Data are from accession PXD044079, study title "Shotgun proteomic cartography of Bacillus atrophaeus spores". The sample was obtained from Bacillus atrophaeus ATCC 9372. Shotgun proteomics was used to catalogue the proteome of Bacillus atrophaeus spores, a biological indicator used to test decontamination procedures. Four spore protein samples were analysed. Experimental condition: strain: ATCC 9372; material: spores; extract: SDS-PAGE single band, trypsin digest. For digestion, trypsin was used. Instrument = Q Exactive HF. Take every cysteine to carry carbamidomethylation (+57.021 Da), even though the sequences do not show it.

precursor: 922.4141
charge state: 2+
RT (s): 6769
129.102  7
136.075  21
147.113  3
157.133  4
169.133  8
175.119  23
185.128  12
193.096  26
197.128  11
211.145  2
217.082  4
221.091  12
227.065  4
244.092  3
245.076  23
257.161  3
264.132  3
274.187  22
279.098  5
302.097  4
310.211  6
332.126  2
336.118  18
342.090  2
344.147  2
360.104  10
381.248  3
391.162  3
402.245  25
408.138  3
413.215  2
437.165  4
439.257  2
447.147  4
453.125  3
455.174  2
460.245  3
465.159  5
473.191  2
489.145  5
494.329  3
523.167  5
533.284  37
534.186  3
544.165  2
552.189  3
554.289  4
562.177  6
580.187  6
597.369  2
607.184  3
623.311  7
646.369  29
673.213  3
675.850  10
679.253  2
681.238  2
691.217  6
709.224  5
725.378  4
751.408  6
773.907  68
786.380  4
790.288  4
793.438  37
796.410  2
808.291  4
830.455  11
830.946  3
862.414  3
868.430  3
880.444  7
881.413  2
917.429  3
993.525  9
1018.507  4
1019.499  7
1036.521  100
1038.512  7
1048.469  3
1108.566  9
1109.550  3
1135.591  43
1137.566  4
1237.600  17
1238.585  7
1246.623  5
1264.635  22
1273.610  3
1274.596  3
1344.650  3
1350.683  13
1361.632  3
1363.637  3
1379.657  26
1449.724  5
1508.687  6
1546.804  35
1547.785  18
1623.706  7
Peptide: GYDEDEVNEFLMQVR (0.99)
PTMs: none; Molecular formula: C79H118N20O29S; Calculated mass: 1842.8094 Da; Precursor mass error: +2.3 ppm; Matched intensity: 60%; From protein: Cell-division initiation protein (BATR1942_05505, A0ABN3Z7L6); Residues: 19-33; Species: Bacillus atrophaeus; Neutral mass: 1842.814 Da
Matched peaks: Y immonium 136.075, y1+ 175.119, a2+ 193.096, internal DE-CO 217.082, b2+ 221.091, internal DE-H2O 227.065, internal NE 244.092, internal DE 245.076, y2-NH3+ 257.161, y2+ 274.187, internal YD 279.098, b3+ 336.118, internal DED-H2O 342.090, internal DEV 344.147, internal DED 360.104, internal NEF 391.162, y3+ 402.245, internal YDE 408.138, a4+ 437.165, b4-H2O+ 447.147, b4+ 465.159, internal DEDE 489.145, internal YDED 523.167, y4+ 533.284, a5+ 552.189, b5-H2O+ 562.177, b5+ 580.187, y5+ 646.369, a6+ 681.238, b6-H2O+ 691.217, b6+ 709.224, b7-H2O+ 790.288, y6+ 793.438, b7+ 808.291, y8-H2O+ 1018.507, y8-NH3+ 1019.499, y8+ 1036.521, y9+ 1135.591, y10-H2O+ 1246.623, y10+ 1264.635, y11-H2O+ 1361.632, y11+ 1379.657, y12+ 1508.687
Apparently also in the isolation window: LAIPVIEDLEKYGEVR (2+), giving b2+ 185.128, b5+ 494.329, y5+ 623.311, y6+ 751.408, y7+ 880.444, y9+ 1108.566, y10+ 1237.600, y11+ 1350.683, y13+ 1546.804